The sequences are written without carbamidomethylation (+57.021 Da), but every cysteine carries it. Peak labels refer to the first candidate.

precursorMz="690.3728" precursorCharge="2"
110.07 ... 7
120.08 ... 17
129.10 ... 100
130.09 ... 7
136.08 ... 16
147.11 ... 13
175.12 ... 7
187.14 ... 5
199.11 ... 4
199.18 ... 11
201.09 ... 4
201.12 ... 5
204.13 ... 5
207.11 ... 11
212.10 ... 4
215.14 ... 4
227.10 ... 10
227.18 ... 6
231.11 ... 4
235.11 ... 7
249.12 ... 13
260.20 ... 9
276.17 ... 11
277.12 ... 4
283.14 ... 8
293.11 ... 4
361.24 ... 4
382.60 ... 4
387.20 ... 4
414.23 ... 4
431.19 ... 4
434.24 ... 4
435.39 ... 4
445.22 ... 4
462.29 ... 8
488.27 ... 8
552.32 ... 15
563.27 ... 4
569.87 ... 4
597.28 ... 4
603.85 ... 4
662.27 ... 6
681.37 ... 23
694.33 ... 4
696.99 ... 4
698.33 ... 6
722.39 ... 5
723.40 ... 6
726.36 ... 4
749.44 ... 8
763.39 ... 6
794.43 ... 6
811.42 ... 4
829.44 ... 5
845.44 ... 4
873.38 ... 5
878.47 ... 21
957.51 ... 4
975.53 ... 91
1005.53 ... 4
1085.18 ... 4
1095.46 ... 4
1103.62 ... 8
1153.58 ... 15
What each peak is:
| m/z | ion |
|---|---|
| 129.10 | y1-H2O |
| 975.53 | y9 |
| 681.37 | parent-H2O++ |
| 878.47 | y8 |
| 120.08 | F immonium |
| 552.32 | y10++ |
| 147.11 | y1 |
| 249.12 | a2 |
| 276.17 | int. FK |
| 227.10 | int. PE |
| 260.20 | y2 |
| 462.29 | y4 |
| 488.27 | y9++ |
| 1103.62 | y10 |
| 749.44 | y7 |
| 130.09 | y1-NH3 |
| 201.12 | int. SL |
| 187.14 | int. LT-CO |
| 957.51 | y9-H2O |
| 199.11 | int. PE-CO |
| 387.20 | b3-H2O |
| 215.14 | int. LT |
| 277.12 | b2 |
| 361.24 | y3 |
Best hit: EFKPESSLTTLK (99%)
Theoretical neutral mass: 1378.7344 Da; Precursor mass error: -2.4 ppm; Backbone bonds with an ion: 8 of 11

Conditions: The peptide ions were fragmented by HCD. No biological sample was used; the peptides were synthesised.